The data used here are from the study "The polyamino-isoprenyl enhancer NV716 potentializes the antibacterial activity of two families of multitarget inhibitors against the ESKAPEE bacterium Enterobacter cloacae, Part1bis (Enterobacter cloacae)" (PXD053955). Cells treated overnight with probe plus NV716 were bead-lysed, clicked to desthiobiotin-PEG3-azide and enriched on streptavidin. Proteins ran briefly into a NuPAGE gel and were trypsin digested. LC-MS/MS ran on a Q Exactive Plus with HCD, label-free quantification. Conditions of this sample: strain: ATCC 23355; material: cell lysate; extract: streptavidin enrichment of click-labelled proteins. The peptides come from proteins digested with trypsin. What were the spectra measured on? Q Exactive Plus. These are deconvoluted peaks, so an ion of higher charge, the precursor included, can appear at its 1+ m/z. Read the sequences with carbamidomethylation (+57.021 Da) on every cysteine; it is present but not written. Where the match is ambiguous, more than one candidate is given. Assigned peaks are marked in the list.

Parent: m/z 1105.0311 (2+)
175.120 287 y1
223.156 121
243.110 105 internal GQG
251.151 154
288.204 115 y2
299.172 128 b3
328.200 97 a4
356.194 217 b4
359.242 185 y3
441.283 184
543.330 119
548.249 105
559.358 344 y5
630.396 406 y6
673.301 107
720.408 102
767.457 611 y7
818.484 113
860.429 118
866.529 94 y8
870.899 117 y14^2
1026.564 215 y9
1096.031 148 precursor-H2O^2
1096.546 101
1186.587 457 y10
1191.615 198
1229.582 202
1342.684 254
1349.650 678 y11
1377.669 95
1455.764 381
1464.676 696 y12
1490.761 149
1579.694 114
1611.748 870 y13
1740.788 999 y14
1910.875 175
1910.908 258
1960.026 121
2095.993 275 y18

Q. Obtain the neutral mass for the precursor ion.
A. Using (m/z − 1.00728) × 2, the mass is 2208.048 Da.

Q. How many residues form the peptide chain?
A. Residue count: 19.

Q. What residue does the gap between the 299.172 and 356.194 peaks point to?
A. Subtraction gives 57.022, which matches the residue mass of glycine (G) (57.021).

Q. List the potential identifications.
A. IGQGIEFDYCCVHASLALR (prob. 0.99)

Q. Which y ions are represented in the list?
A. y1, y2, y3, y5, y6, y7, y8, y9, y10, y11, y12, y13, y14 and y18.

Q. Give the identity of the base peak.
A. m/z 1740.788 is identified as y14, representing the last 14 residues (EFDYCCVHASLALR), charge 1+.